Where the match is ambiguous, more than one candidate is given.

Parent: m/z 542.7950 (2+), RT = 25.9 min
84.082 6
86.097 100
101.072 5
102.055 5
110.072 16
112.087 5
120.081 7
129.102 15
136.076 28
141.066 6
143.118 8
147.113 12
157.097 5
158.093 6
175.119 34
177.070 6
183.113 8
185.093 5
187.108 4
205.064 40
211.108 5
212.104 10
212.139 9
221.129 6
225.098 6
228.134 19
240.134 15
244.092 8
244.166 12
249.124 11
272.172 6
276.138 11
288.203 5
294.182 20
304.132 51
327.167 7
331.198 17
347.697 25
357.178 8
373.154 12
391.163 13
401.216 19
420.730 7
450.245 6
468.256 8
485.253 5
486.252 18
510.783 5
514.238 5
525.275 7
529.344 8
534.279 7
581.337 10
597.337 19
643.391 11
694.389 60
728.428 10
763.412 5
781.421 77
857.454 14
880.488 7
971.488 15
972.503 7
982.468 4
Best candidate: INEFLHSPK
Est. probability: 99%
Also possible: none close
PTMs: none | Calculated monoisotopic mass: 1083.5713 Da | Error: +3.8 ppm | Intensity explained: 33% | Cleavages seen: 8 of 8 | Protein: Uncharacterized protein (FRAAL1024, Q0RRX6) | Taxon: Frankia alni | Neutral mass: 1083.575 Da
Assigned peaks:
m/z 84.082: Imm-K-NH3
m/z 86.097: Imm-L/I
m/z 102.055: Imm-E
m/z 110.072: Imm-H
m/z 120.081: Imm-F
m/z 129.102: y1-H2O
m/z 147.113: y1
m/z 211.108: b2-NH3
m/z 228.134: b2
m/z 244.166: y2
m/z 331.198: y3
m/z 357.178: b3
m/z 450.245: y4-H2O
m/z 468.256: y4
m/z 485.253: internal-FLHS
m/z 486.252: y8++
m/z 534.279: p-NH3++
m/z 581.337: y5
m/z 857.454: y7
m/z 971.488: y8
Probable co-eluting peptide: M[+15.9949]GVSPPVPER, 2+, precursor 542.77. Ions: y1 175.119, b2 205.064, b3 304.132, b4 391.163, y3 401.216, y5 597.337, y6 694.389, y7 781.421, y8 880.488

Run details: The sample was sourced from Frankia alni ACN14a. Sample conditions: strain: ACN14a. The digesting enzyme was trypsin. Instrument = Q Exactive.